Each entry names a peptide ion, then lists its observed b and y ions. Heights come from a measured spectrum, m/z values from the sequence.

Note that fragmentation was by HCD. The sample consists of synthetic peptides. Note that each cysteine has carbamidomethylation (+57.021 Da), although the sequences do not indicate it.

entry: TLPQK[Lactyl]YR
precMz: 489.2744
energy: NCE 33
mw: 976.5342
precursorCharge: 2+
x: [175.119,215.139,333.682,338.182,382.208,438.751,440.250,538.298,666.357,763.410,876.494]
I: [10,10,1,6,76,1,1,24,32,100,1]
assignment: ["y1","b2","y4 2+","y2","y5 2+","y6 2+","b4","y3","y4","y5","y6"]

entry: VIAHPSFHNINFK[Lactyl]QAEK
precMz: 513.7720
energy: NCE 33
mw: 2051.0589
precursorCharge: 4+
x: [147.113,211.132,213.160,276.155,303.174,347.193,421.256,445.238,475.251,502.259,558.801,590.297,615.823,675.367,689.357,752.409,816.412,822.436,936.479,1049.563]
I: [74,16,83,29,30,51,23,22,70,100,35,19,39,73,19,16,78,57,67,17]
assignment: ["y1","b4 2+","b2","y2","b6 2+","y3","b4","b8 2+","y4","b9 2+","b10 2+","y14 3+","b11 2+","y5","b12 2+","b7","y13 2+","y6","y7","y8"]

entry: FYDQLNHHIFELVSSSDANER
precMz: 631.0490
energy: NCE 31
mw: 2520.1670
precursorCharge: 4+
x: [175.119,302.638,304.162,311.139,346.154,389.670,418.204,426.166,482.226,489.242,519.921,528.238,539.262,554.225,581.954,584.780,604.269,658.315,667.309,677.318,691.301,722.836,778.333,779.378,828.912,865.365,872.428,918.410,964.433,984.482,1048.511,1052.492,1055.469,1109.514,1168.553,1206.560,1315.622,1444.664,1557.749]
I: [18,1,10,5,2,2,16,2,5,41,1,8,2,2,1,10,40,10,2,1,29,100,17,45,4,22,1,1,1,2,1,1,4,1,5,1,1,3,1]
assignment: ["y1","y5 2+","y2","b2","y6 2+","y7 2+","y3","b3","b11 3+","y4","b12 3+","b8 2+","y10 2+","b4","b14 3+","b9 2+","y5","b10 2+","b5","y12 2+","y6","b11 2+","y7","b12 2+","b13 2+","y8","b14 2+","b7","y9","y17 2+","y18 2+","b18 2+","b8","b19 2+","b9","y11","b10","b11","b12"]

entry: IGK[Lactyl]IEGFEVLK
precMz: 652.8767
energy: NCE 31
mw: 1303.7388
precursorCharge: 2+
x: [147.113,171.113,260.197,359.265,371.229,411.224,467.766,484.313,488.308,523.282,567.824,596.335,613.356,635.376,670.377,692.398,817.445,821.440,934.524,946.488,1134.641,1191.662]
I: [20,10,18,10,100,1,1,6,9,1,10,3,2,6,1,35,1,66,64,1,7,30]
assignment: ["y1","b2","y2","y3","b3","y7 2+","y8 2+","b4","y4","b9 2+","y9 2+","y10 2+","b5","y5","b6","y6","b7","y7","y8","b8","y9","y10"]

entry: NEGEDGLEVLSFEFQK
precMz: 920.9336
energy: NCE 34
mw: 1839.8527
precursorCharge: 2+
x: [147.113,244.093,275.171,301.114,422.240,430.157,545.184,551.282,698.351,785.383,844.332,898.467,997.535,1126.578,1239.662,1296.683,1411.710,1597.774]
I: [43,100,27,32,66,6,7,41,35,82,6,76,48,63,15,29,17,17]
assignment: ["y1","b2","y2","b3","y3","b4","b5","y4","y5","y6","b8","y7","y8","y9","y10","y11","y12","y14"]

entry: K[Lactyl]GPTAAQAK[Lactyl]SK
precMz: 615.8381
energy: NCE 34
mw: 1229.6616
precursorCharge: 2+
x: [147.113,234.145,258.145,355.198,434.261,456.245,487.269,505.298,527.282,598.320,633.357,704.394,775.431,797.415,876.479,973.531,1030.553]
I: [38,29,61,14,24,8,95,33,5,7,29,73,85,9,48,100,98]
assignment: ["y1","y2","b2","b3","y3","b4","y9 2+","y4","b5","b6","y5","y6","y7","b8","y8","y9","y10"]

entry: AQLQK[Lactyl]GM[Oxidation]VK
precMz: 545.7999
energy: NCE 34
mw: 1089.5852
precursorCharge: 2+
x: [147.113,200.103,246.181,313.187,389.710,393.217,446.252,450.238,650.354,698.383,778.413,845.419,891.497]
I: [14,100,9,13,2,8,5,39,39,4,28,2,69]
assignment: ["y1","b2","y2","b3","y6 2+","y3","y7 2+","y4","y5","b6","y6","b7","y7"]

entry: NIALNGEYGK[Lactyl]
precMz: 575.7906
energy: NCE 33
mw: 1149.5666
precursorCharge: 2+
x: [228.134,276.155,299.171,426.709,852.410,923.447,1036.531]
I: [100,15,79,1,66,46,6]
assignment: ["b2","y2","b3","y7 2+","y7","y8","y9"]

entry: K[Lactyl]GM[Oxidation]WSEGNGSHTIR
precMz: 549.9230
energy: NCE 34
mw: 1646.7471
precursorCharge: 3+
x: [175.119,258.145,263.658,288.203,307.174,335.685,389.251,392.707,405.180,421.217,485.739,518.214,526.310,529.255,591.260,613.342,622.294,670.363,678.292,695.812,724.323,784.406,841.427,864.356,970.470,1057.502,1243.581]
I: [49,76,31,24,9,24,66,12,77,41,22,9,59,67,9,30,39,67,5,12,16,35,100,4,55,82,25]
assignment: ["y1","b2","y4 2+","y2","y5 2+","y6 2+","y3","y7 2+","b3","y8 2+","y9 2+","b9 2+","y4","y10 2+","b4","y5","y11 2+","y6","b5","y12 2+","y13 2+","y7","y8","b7","y9","y10","y11"]

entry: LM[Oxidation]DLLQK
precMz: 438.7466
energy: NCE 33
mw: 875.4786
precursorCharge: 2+
x: [147.113,261.127,275.171,376.154,382.205,388.255,489.238,501.340,602.322,616.366,763.402]
I: [24,8,22,45,53,20,15,14,3,35,100]
assignment: ["y1","b2","y2","b3","y6 2+","y3","b4","y4","b5","y5","y6"]

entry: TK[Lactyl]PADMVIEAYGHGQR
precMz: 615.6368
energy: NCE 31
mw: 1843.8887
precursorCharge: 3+
x: [175.119,249.133,277.643,302.171,303.178,359.175,360.199,394.694,399.224,459.215,464.744,470.261,497.258,515.757,554.279,564.784,565.291,585.288,630.811,688.325,716.328,717.343,723.843,772.370,788.380,815.397,872.428,917.422,928.481,1030.506,1129.575,1260.615,1375.642,1446.679]
I: [35,2,4,100,19,7,19,7,7,9,2,1,18,5,48,3,5,7,2,14,11,49,5,70,57,17,1,82,1,81,28,6,11,2]
assignment: ["y1","y4 2+","y5 2+","b2","y2","y6 2+","y3","y7 2+","b3","y8 2+","b8 2+","b4","y4","y9 2+","y5","b10 2+","y10 2+","b5","y11 2+","y12 2+","b6","y6","y13 2+","y14 2+","y7","b7","y15 2+","y8","b8","y9","y10","y11","y12","y13"]

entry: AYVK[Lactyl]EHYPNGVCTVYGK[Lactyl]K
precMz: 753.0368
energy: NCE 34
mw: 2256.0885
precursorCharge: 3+
x: [147.113,235.108,334.176,347.229,404.250,482.232,567.314,587.780,616.291,663.335,666.382,767.430,797.888,800.394,963.457,1174.553,1231.574,1330.643]
I: [22,62,5,31,67,3,100,5,9,4,39,48,4,20,54,9,28,13]
assignment: ["y1","b2","b3","y2","y3","b7 2+","y4","b9 2+","b10 2+","b5","y5","y6","y13 2+","b6","b7","b9","b10","b11"]

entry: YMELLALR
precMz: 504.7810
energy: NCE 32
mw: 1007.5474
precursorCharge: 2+
x: [175.119,236.666,288.203,293.208,295.111,359.240,424.154,472.324,537.238,585.408,650.322,714.451,721.359,834.443,845.491]
I: [19,1,5,1,19,19,12,33,1,37,1,100,1,1,29]
assignment: ["y1","y4 2+","y2","y5 2+","b2","y3","b3","y4","b4","y5","b5","y6","b6","b7","y7"]